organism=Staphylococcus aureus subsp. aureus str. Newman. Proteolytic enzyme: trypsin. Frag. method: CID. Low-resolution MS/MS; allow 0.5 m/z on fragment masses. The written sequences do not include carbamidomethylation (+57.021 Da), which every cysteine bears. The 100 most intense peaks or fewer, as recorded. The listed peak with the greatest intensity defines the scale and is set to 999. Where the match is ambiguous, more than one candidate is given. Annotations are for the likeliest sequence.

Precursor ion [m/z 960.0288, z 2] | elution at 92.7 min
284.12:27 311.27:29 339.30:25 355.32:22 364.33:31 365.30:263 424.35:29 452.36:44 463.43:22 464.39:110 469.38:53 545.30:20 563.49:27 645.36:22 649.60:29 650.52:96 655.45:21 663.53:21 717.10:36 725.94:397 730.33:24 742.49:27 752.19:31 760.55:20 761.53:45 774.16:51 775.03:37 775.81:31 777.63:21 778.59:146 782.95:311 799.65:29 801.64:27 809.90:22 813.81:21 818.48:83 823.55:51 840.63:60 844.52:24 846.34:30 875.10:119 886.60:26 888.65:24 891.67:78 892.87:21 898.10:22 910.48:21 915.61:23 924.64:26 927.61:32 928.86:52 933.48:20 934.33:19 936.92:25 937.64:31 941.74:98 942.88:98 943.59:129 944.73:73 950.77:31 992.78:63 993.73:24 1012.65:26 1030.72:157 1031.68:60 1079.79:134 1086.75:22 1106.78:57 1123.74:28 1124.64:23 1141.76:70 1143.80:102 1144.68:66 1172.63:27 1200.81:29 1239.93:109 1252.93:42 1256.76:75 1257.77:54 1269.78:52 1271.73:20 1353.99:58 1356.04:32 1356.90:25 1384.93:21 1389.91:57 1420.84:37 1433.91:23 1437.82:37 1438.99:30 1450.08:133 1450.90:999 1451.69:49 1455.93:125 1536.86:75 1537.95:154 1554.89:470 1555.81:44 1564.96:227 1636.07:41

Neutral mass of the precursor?
1918.043 Da. Working: subtract the proton mass 1.00728 from the m/z, then multiply by 2.

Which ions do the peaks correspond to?
355.32 (b4) | 365.30 (y3) | 452.36 (b5-NH3) | 464.39 (y4) | 469.38 (b5) | 563.49 (y5) | 650.52 (y6) | 663.53 (b7-NH3) | 725.94 (y13 2+) | 760.55 (y7-H2O) | 761.53 (y7-NH3) | 778.59 (y7) | 782.95 (y14 2+) | 818.48 (y15 2+) | 823.55 (b8-NH3) | 840.63 (b8) | 875.10 (y16 2+) | 891.67 (y8) | 910.48 (b9-NH3) | 927.61 (b9) | 992.78 (y9) | 993.73 (y9 isotope) | 1079.79 (y10) | 1123.74 (b11-H2O) | 1141.76 (b11) | 1239.93 (y11) | 1269.78 (b12) | 1433.91 (y13-NH3) | 1437.82 (b14-H2O) | 1438.99 (b14-H2O isotope) | 1450.90 (y13) | 1455.93 (b14) | 1536.86 (b15-H2O) | 1537.95 (b15-NH3) | 1554.89 (b15) | 1555.81 (b15 isotope) | 1564.96 (y14)

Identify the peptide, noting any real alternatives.
GIIANPNCSTIQSVVPLK[+8.0142] [99%]

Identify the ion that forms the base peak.
The m/z 1450.90 peak is y13, meaning the last 13 residues (PNCSTIQSVVPLK), charge 1+.

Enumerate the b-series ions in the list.
b4, b5, b8, b9, b11, b12, b14 and b15.

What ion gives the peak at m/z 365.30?
m/z 365.30: y3, the last 3 residues (PLK), charge 1+.